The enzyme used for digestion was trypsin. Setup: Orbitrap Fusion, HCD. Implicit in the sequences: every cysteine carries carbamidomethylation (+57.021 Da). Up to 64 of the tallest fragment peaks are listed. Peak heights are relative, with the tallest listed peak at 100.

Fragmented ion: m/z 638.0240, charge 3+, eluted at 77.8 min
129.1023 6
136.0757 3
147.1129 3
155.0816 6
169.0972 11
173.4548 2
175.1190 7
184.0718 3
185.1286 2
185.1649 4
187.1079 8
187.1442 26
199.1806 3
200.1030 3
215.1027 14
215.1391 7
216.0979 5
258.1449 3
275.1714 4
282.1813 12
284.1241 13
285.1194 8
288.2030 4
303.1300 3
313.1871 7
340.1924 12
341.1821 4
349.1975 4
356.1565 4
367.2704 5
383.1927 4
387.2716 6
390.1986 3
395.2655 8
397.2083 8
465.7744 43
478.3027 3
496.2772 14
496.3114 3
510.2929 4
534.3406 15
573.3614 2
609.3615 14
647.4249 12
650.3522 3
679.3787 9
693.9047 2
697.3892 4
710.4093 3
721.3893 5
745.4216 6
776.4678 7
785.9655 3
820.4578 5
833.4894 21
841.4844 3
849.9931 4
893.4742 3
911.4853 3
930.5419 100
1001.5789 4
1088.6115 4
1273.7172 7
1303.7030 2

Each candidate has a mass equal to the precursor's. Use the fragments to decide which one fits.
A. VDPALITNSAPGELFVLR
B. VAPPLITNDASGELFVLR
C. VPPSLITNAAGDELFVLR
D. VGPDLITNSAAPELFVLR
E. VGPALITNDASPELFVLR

A, peptide VDPALITNSAPGELFVLR. The b and y ion matches total 18 for A, 9 for B, 6 for C, 6 for D and 6 for E.

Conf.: high
Explained peaks: 155.0816: int(PG), 169.0972: int(PA), 175.1190: y1+, 185.1286: int(AL), 187.1079: a2+, 215.1027: b2+, 216.0979: int(TN), 282.1813: int(PAL), 284.1241: int(DPA), 285.1194: int(TNS-H2O), 288.2030: y2+, 303.1300: int(TNS), 383.1927: b4+, 387.2716: y3+, 395.2655: int(PALI), 397.2083: int(DPAL), 465.7744: y8++, 496.2772: b5+, 496.3114: int(PALIT), 534.3406: y4+, 609.3615: b6+, 647.4249: y5+, 710.4093: b7+, 776.4678: y6+, 833.4894: y7+, 893.4742: b9-H2O+, 911.4853: b9+, 930.5419: y8+, 1001.5789: y9+, 1088.6115: y10+, 1303.7030: y12+
Probable second peptide in the scan: TIQALIPDKIVAFIDQK (3+, m/z 638.38): 147.1129: y1+, 215.1391: b2+, 275.1714: y2+, 390.1986: y3+, 650.3522: y5+, 721.3893: y6+, 820.4578: y7+, 1273.7172: y11+